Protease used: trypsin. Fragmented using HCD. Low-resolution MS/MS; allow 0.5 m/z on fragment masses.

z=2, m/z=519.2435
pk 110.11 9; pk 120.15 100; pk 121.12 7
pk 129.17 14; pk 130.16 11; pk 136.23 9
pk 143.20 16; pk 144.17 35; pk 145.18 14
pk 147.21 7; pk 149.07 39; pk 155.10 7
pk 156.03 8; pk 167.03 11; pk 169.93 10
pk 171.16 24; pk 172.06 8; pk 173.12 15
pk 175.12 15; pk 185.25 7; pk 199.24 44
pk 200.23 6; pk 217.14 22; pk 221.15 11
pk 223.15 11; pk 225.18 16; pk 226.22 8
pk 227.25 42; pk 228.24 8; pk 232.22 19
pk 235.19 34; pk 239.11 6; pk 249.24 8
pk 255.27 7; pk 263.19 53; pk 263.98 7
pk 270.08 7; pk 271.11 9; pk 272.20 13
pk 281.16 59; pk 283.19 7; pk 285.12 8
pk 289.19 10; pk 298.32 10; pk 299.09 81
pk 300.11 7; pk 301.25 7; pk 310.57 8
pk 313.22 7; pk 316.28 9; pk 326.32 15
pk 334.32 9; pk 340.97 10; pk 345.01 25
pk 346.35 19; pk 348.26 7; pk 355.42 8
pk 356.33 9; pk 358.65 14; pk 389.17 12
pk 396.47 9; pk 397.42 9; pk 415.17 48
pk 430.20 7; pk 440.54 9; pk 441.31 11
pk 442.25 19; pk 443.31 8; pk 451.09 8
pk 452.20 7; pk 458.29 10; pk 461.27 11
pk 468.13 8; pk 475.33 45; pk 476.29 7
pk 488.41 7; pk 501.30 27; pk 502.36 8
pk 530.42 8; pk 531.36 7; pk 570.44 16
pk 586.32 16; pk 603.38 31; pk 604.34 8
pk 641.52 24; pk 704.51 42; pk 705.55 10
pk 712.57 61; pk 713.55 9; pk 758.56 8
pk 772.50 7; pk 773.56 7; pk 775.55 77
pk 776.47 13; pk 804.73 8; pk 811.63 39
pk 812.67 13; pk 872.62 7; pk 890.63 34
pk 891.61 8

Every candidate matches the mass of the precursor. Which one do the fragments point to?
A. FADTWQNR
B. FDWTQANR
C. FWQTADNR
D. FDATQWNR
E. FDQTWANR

D
Tally of matched b and y ions: 6 for A, 6 for B, 6 for C, 9 for D and 5 for E.

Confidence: 99%
Identified fragments:
175.12	y1
289.19	y2
475.33	y3
603.38	y4
704.51	y5
775.55	y6
890.63	y7
263.19	b2
334.32	b3
272.20	y2-NH3
458.29	y3-NH3
758.56	y6-NH3
316.28	b3-H2O
235.19	a2
476.29	y3 isotope
604.34	y4 isotope
705.55	y5 isotope
776.47	y6 isotope
891.61	y7 isotope